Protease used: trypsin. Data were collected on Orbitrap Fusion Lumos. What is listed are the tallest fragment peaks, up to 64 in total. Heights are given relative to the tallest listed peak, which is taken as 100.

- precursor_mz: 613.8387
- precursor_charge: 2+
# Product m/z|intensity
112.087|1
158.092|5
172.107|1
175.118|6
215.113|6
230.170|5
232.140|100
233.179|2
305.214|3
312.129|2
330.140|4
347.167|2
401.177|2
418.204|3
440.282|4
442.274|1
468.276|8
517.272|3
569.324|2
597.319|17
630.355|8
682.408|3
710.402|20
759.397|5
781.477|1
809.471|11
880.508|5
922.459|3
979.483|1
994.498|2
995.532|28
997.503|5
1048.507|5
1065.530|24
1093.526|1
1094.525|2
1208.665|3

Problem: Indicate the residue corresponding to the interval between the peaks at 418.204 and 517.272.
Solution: Measured gap 99.068 versus residue mass 99.068: a match to valine (V).

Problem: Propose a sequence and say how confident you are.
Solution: (+304.21)-YEIVADGR
Estimated probability: 99%
Alternatives: none found

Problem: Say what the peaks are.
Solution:
  112.087 immonium R-17
  158.092 y1-17
  175.118 y1
  215.113 y2-17
  232.140 y2
  305.214 cleaved tag
  330.140 y3-17
  347.167 y3
  401.177 y4-17
  418.204 y4
  440.282 a1
  468.276 b1
  517.272 y5
  569.324 a2
  597.319 b2
  630.355 y6
  682.408 a3
  710.402 b3
  759.397 y7
  781.477 a4
  809.471 b4
  880.508 b5
  995.532 b6

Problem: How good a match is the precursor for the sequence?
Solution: The error is +0.1 ppm relative to the theoretical m/z of 613.8386.

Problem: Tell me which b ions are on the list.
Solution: b1, b2, b3, b4, b5 and b6.

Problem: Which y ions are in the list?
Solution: y1, y2, y3, y4, y5, y6 and y7.

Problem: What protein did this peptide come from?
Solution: Titin (Ttn, A2ASS6), residues 14119 to 14126.